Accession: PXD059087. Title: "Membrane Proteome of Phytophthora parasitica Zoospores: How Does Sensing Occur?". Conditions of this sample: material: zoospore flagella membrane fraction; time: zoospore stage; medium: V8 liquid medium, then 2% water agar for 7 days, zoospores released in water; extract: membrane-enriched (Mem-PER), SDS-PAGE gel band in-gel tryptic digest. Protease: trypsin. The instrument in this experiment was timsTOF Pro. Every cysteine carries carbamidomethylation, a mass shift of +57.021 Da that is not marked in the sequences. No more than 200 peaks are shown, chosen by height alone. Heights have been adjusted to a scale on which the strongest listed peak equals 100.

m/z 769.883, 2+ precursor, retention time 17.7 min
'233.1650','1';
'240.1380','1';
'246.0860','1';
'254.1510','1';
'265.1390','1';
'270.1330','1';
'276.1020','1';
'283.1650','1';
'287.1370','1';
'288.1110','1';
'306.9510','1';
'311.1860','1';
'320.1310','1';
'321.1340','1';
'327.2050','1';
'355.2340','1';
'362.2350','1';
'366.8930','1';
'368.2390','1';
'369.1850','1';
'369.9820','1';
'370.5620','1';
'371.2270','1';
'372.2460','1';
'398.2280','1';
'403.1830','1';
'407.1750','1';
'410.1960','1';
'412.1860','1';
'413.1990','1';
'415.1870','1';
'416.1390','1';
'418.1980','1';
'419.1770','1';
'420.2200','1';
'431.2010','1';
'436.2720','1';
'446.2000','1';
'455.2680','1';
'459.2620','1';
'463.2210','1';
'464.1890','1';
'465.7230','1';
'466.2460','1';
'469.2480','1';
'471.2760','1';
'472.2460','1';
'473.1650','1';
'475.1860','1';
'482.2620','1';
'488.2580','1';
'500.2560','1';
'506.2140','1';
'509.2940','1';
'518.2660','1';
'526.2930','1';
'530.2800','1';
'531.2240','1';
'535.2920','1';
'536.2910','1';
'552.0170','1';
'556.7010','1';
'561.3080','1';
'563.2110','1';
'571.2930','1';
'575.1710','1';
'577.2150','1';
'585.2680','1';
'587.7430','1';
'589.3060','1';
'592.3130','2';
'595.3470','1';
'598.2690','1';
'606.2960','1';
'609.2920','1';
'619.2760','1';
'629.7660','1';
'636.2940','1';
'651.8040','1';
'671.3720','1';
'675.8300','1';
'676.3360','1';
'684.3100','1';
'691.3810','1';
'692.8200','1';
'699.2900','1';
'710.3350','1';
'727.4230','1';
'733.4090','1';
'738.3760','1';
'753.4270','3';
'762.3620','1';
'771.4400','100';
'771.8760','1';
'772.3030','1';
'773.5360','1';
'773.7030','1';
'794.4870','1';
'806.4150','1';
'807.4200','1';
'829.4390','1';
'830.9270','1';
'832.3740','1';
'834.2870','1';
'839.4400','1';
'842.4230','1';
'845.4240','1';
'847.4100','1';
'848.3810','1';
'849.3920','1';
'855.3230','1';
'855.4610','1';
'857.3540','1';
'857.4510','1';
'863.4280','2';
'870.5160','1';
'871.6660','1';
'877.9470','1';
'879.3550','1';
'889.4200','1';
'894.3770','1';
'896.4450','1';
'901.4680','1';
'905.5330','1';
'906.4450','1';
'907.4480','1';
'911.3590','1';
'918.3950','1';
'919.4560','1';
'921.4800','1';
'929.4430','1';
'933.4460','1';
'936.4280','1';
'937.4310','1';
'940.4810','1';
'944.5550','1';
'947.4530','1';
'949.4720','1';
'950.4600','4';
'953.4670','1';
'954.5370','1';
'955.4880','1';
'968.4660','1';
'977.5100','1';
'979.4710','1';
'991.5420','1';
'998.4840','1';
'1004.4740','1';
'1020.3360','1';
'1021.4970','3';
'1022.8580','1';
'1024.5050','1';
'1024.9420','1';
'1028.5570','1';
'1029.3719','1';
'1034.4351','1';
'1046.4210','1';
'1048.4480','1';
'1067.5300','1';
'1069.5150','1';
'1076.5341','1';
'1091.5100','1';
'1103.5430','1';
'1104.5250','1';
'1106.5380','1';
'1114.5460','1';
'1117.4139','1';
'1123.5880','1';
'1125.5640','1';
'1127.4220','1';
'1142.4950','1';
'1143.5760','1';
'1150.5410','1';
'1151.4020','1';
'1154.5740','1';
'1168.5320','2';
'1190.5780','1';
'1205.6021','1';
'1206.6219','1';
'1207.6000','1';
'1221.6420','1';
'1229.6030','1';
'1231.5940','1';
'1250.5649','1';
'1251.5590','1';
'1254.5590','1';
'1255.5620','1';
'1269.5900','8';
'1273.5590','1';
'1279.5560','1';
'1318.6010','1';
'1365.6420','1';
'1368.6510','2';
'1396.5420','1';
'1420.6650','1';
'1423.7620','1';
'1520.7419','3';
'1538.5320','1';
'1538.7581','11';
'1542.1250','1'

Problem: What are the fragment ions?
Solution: y4 535.2920; y5 +G 592.3130; y6 +V 691.3810; y7 +D 806.4150; y8 +G 863.4280; y9 +S 950.4600; y10 +A 1021.4970; y11 +M(+15.99) 1168.5320; y12 +T 1269.5900; y13 +V 1368.6510; b4 371.2270; b5 +M(+15.99) 518.2660; b6 +A 589.3060; b7 +S 676.3360; b9 +GD 848.3810; b10 +V 947.4530; b11 +G 1004.4740; y8-H2O 845.4240; y9-NH3 933.4460; y12-H2O 1251.5590; y13-H2O²⁺ 675.8300; b5-H2O 500.2560; b6-H2O 571.2930; b10-H2O 929.4430; b11-CH4SO 940.4810; a6 561.3080; a10 919.4560; precursor 1538.7581; internal VGP 254.1510; internal TM(+15.99)A 320.1310; internal TM(+15.99)A isotope 321.1340; y4 isotope 536.2910; y7 isotope 807.4200

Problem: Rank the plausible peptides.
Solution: GIVTM(+15.99)ASGDVGPQYK
Probability correct: 99%

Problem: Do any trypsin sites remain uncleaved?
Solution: Missed sites: 0.